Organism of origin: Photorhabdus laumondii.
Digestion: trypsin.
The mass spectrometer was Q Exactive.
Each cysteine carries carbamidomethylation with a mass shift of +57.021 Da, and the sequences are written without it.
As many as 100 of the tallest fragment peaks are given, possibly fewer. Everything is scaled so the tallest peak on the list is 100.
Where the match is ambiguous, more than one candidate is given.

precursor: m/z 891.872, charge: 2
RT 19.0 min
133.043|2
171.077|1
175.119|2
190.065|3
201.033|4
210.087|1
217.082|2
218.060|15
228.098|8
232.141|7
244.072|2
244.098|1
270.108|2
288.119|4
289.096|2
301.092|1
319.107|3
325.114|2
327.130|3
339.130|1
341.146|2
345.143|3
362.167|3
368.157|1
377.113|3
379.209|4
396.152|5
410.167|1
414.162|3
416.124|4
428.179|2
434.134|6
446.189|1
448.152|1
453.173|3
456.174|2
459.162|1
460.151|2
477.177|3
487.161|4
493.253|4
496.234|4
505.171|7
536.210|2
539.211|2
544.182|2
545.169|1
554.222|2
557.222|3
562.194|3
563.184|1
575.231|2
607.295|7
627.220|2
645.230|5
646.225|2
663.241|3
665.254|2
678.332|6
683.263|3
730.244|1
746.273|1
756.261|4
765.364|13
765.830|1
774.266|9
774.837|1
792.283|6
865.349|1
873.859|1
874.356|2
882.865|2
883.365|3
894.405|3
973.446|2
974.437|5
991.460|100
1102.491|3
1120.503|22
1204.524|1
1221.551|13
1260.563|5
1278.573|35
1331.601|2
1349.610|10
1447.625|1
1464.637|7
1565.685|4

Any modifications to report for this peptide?
No, nothing to report.

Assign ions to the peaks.
  133.043 immonium C(cam)
  175.119 y1+
  190.065 a2+
  217.082 int. TD
  218.060 b2+
  232.141 y2+
  244.098 int. DAG
  270.108 int. TDA-H2O
  288.119 int. TDA
  319.107 b3+
  345.143 int. TDAG
  377.113 int. CTD
  379.209 y3+
  416.124 b4-H2O+
  434.134 b4+
  448.152 int. CTDA
  477.177 a5+
  487.161 b5-H2O+
  493.253 y4+
  496.234 y9++
  505.171 b5+
  544.182 b6-H2O+
  562.194 b6+
  607.295 y5+
  645.230 b7-H2O+
  646.225 b7-H2O+ 13C
  663.241 b7+
  678.332 y6+
  765.364 y7+
  774.266 b8-H2O+
  774.837 y15-NH3++
  792.283 b8+
  882.865 precursor-H2O++
  883.365 precursor-NH3++
  894.405 y8+
  973.446 y9-H2O+
  974.437 y9-NH3+
  991.460 y9+
  1102.491 y10-H2O+
  1120.503 y10+
  1204.524 y11-NH3+
  1221.551 y11+
  1260.563 y12-H2O+
  1278.573 y12+
  1331.601 y13-H2O+
  1349.610 y13+
  1464.637 y14+
  1565.685 y15+

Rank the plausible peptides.
GCTDAGTEPESANNFGR
Estimated probability: 99%